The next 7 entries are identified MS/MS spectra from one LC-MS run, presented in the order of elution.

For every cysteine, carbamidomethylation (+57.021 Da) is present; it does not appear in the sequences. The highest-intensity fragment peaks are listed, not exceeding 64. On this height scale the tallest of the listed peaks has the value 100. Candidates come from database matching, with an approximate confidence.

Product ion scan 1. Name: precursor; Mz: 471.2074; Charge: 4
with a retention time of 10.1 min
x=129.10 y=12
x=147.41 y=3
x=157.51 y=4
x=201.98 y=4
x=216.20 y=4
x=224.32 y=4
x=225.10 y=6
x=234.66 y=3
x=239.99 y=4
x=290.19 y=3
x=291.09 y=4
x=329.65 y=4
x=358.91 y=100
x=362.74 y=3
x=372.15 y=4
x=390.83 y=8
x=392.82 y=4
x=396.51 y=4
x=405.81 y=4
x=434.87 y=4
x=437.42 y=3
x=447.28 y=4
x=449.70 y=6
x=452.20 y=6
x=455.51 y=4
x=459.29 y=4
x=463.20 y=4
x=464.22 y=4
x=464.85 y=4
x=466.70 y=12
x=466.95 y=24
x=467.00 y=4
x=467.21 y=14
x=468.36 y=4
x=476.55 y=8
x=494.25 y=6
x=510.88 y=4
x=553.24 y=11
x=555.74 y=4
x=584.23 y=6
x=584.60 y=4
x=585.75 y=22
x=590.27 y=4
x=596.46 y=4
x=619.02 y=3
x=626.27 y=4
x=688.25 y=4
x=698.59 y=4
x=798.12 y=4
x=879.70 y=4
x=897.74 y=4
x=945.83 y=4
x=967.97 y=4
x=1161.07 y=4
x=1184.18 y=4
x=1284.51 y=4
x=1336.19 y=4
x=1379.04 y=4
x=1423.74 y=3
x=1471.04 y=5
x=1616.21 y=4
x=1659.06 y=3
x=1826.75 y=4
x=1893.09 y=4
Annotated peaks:
mz,ion
585.75,y9^2+
390.83,y9^3+
476.55,y11^3+
553.24,y13^3+
225.10,b2
584.23,b5
129.10,y1-H2O
466.95,precursor-NH3^4+
452.20,int YKC
467.21,precursor-NH3^4+ M+1
Potential peptides:
1. SHTEEKPYKCEECGK: 90%
Mass error: -1.5 ppm; Share of listed intensity explained: 27%; Bonds covered: 4 of 14

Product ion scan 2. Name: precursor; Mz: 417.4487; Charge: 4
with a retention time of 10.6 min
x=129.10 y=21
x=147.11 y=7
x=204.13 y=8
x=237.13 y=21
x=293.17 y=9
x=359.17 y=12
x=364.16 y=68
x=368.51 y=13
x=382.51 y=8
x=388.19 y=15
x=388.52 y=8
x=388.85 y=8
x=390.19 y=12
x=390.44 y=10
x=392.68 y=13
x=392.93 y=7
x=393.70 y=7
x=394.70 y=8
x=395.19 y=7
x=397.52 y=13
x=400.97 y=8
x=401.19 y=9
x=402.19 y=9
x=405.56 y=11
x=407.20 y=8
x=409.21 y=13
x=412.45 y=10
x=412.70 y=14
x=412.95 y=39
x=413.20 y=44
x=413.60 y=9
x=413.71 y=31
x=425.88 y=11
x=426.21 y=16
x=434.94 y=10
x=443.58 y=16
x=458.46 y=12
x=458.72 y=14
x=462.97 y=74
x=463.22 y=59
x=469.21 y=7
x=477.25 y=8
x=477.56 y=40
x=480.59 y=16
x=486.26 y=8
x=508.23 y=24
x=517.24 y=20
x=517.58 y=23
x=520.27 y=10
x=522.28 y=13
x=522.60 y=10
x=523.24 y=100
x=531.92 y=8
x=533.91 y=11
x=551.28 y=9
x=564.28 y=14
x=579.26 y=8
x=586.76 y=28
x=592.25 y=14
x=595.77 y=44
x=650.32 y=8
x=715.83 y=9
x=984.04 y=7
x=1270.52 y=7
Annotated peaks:
mz,ion
147.11,y1
204.13,y2
364.16,y3
477.25,y4
564.28,y5
508.23,y9^2+
715.83,y13^2+
477.56,y13^3+
523.24,y14^3+
392.68,y14^4+
237.13,b2
368.51,b10^3+
595.77,b11^2+
397.52,b11^3+
129.10,y1-H2O
586.76,b11-H2O^2+
412.95,precursor-H2O^4+
413.20,precursor-NH3^4+
392.93,y14^4+ M+1
Potential peptides:
1. VHTGEKPHGCSLCGK: 99%
Mass error: -3.5 ppm; Share of listed intensity explained: 46%; Bonds covered: 8 of 14

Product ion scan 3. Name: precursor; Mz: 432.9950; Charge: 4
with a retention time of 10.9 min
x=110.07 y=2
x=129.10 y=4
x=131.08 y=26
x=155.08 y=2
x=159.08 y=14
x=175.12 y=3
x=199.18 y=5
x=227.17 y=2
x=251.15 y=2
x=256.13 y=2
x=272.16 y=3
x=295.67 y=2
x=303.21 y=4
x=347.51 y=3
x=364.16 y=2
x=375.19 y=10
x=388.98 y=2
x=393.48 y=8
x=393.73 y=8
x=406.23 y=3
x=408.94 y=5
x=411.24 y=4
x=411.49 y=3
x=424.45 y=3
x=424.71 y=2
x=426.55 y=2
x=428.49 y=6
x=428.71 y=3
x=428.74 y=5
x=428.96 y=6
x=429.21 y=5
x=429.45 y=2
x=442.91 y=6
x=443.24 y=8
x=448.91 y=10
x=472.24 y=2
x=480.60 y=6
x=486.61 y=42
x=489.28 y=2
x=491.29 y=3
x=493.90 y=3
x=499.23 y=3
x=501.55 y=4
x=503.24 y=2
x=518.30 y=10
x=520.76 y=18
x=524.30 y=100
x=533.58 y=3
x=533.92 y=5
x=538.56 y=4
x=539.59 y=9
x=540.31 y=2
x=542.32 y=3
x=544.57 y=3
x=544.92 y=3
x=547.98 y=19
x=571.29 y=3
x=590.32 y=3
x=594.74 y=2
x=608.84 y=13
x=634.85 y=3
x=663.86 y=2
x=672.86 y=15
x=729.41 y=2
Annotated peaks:
mz,ion
175.12,y1
303.21,y2
489.28,y4
590.32,y5
295.67,y5^2+
540.31,y9^2+
608.84,y10^2+
406.23,y10^3+
672.86,y11^2+
448.91,y11^3+
729.41,y12^2+
486.61,y12^3+
524.30,y13^3+
393.48,y13^4+
547.98,y14^3+
411.24,y14^4+
159.08,b2
272.16,b3
663.86,y11-H2O^2+
131.08,a2
428.49,precursor-H2O^4+
428.74,precursor-NH3^4+
199.18,int LI-CO
227.17,int LI
110.07,H immonium
393.73,y13^4+ M+1
411.49,y14^4+ M+1
Potential peptides:
1. SALIQHRPVHTGEKR: 99%
Mass error: -2.0 ppm; Share of listed intensity explained: 66%; Bonds covered: 10 of 14

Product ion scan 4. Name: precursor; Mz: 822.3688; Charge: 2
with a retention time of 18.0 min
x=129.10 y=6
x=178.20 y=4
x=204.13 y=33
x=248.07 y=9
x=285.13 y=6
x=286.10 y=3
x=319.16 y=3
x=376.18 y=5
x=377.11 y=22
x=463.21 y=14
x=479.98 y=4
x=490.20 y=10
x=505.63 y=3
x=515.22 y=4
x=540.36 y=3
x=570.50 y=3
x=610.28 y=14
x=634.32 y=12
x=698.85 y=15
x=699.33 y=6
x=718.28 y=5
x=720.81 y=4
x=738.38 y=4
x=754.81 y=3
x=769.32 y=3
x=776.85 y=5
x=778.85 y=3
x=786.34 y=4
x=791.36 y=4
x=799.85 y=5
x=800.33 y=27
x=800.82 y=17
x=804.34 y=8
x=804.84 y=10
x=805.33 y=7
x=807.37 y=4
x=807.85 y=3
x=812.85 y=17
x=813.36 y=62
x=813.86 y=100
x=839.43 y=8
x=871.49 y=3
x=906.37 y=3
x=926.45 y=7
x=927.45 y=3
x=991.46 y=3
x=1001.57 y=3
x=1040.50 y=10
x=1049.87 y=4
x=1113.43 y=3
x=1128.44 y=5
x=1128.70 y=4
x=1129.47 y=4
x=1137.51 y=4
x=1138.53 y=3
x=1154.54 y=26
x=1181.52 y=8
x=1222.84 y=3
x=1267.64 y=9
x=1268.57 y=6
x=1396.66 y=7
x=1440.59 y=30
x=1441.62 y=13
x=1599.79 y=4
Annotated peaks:
mz,ion
204.13,y2
319.16,y3
376.18,y4
463.21,y5
610.28,y6
738.38,y7
839.43,y8
926.45,y9
1040.50,y10
1154.54,y11
1267.64,y12
634.32,y12^2+
1396.66,y13
698.85,y13^2+
778.85,y14^2+
248.07,b2
377.11,b3
490.20,b4
718.28,b6
906.37,b8
1181.52,b10
1268.57,b11
1440.59,b13
720.81,b13^2+
129.10,y1-H2O
1137.51,y11-NH3
813.36,precursor-H2O^2+
813.86,precursor-NH3^2+
Potential peptides:
1. SCEINNSTKFSGDGK: 99%
Mass error: -1.6 ppm; Share of listed intensity explained: 68%; Bonds covered: 13 of 14

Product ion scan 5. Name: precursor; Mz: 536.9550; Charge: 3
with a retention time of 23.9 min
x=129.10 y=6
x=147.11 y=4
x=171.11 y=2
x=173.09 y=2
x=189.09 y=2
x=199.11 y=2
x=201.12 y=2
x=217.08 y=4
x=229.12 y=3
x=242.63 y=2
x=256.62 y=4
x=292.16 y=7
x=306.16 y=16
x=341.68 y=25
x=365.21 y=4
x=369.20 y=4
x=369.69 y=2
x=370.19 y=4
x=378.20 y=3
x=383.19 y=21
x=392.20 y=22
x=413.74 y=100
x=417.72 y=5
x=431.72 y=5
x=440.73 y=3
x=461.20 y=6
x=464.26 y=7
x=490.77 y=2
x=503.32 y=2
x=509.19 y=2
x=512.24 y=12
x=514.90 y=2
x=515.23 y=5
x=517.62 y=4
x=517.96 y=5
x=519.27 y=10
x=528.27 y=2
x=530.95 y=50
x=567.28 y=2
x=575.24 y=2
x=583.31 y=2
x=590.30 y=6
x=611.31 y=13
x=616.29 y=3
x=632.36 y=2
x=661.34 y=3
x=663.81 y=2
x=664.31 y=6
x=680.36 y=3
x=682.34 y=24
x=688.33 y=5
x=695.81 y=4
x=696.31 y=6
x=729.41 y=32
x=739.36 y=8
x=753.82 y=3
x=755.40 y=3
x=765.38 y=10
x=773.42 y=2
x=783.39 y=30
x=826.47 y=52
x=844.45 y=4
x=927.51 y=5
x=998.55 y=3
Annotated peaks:
mz,ion
147.11,y1
503.32,y5
632.36,y6
729.41,y7
365.21,y7^2+
826.47,y8
413.74,y8^2+
927.51,y9
464.26,y9^2+
998.55,y10
512.24,b4
256.62,b4^2+
611.31,b5
306.16,b5^2+
682.34,b6
341.68,b6^2+
783.39,b7
392.20,b7^2+
440.73,b8^2+
129.10,y1-H2O
490.77,y10-H2O^2+
765.38,b7-H2O
383.19,b7-H2O^2+
431.72,b8-H2O^2+
583.31,a5
755.40,a7
530.95,precursor-H2O^3+
171.11,int VA
173.09,int AT
189.09,int ES-CO
199.11,int TP
217.08,int ES
567.28,int PPESGV
Potential peptides:
1. RHSMVATPPESGVLK: 99%
Mass error: -1.4 ppm; Share of listed intensity explained: 79%; Bonds covered: 8 of 14

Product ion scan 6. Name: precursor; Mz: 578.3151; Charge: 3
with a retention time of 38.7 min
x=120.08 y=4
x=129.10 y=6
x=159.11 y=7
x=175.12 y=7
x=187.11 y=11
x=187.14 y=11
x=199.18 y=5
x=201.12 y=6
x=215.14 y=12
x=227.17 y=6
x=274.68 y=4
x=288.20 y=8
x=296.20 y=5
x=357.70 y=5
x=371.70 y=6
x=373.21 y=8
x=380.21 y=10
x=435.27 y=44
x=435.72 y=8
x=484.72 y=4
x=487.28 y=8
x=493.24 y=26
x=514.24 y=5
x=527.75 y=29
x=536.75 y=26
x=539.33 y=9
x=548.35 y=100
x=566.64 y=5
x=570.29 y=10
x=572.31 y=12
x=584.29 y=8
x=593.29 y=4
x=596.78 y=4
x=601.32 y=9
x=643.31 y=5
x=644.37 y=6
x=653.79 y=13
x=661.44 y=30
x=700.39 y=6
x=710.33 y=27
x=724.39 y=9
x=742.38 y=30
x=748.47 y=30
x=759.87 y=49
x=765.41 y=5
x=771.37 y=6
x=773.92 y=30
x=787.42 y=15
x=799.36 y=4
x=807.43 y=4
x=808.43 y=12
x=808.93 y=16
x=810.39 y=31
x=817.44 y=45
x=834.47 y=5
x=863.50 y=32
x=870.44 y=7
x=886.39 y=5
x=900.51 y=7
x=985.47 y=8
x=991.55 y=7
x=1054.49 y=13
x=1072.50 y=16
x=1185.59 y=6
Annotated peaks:
mz,ion
175.12,y1
288.20,y2
435.27,y3
548.35,y4
274.68,y4^2+
661.44,y5
748.47,y6
863.50,y7
991.55,y8
724.39,y12^2+
773.92,y13^2+
817.44,y14^2+
187.11,b2
742.38,b7
371.70,b7^2+
870.44,b8
435.72,b8^2+
985.47,b9
493.24,b9^2+
1072.50,b10
536.75,b10^2+
1185.59,b11
593.29,b11^2+
487.28,y8-H2O^2+
765.41,y13-NH3^2+
808.43,y14-H2O^2+
808.93,y14-NH3^2+
484.72,b9-NH3^2+
1054.49,b10-H2O
527.75,b10-H2O^2+
584.29,b11-H2O^2+
159.11,a2
572.31,precursor-H2O^3+
199.18,int IL-CO
201.12,int SI
227.17,int IL
120.08,F immonium
Potential peptides:
1. VSVRNGEQDSILFIR: 99%
Mass error: -1.9 ppm; Share of listed intensity explained: 69%; Bonds covered: 11 of 14
Probably mixed in: LKTISYQLSVDIPEK, 3+, precursor 578.66. Ions: y3 373.21, y5 601.32, y6 700.39, y7 787.42, b7 834.47, y8 900.51

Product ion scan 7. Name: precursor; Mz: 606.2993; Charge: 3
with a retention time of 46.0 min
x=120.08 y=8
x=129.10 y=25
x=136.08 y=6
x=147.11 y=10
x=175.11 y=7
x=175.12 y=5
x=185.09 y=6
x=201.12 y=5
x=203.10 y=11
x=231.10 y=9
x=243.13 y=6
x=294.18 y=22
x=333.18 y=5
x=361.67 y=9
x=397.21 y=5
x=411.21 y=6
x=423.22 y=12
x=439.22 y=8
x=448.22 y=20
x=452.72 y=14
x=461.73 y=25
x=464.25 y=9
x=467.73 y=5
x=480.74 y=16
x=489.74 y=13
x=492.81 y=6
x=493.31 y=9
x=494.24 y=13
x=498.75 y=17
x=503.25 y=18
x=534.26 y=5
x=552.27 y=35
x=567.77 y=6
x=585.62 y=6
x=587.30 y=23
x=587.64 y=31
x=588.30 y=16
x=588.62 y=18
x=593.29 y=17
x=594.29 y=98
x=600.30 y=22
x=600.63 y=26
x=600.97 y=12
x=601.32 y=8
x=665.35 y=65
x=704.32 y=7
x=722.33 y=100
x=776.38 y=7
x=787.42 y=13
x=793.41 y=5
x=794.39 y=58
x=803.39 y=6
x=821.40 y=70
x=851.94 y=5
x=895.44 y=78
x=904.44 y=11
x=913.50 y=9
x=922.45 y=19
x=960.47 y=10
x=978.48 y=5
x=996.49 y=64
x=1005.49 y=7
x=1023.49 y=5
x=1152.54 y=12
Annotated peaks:
mz,ion
147.11,y1
294.18,y2
423.22,y3
552.27,y4
665.35,y5
333.18,y5^2+
794.39,y6
895.44,y7
448.22,y7^2+
996.49,y8
498.75,y8^2+
464.25,b4
593.29,b5
722.33,b6
361.67,b6^2+
821.40,b7
411.21,b7^2+
922.45,b8
461.73,b8^2+
1023.49,b9
1152.54,b10
129.10,y1-H2O
534.26,y4-H2O
776.38,y6-H2O
439.22,y7-H2O^2+
978.48,y8-H2O
489.74,y8-H2O^2+
704.32,b6-H2O
803.39,b7-H2O
904.44,b8-H2O
452.72,b8-H2O^2+
1005.49,b9-H2O
503.25,b9-H2O^2+
567.77,b10-H2O^2+
793.41,a7
600.30,precursor-H2O^3+
600.63,precursor-NH3^3+
175.11,int TT-CO
185.09,int TT-H2O
201.12,int VT
203.10,int TT
231.10,int TE
243.13,int EL
120.08,F immonium
136.08,Y immonium
Potential peptides:
1. KTAYEEVTTELEEFK: 99%
Mass error: -1.0 ppm; Share of listed intensity explained: 74%; Bonds covered: 11 of 14

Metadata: The sample: run type: standard. The technique used to fragment the peptides was HCD. Material: synthetic peptides.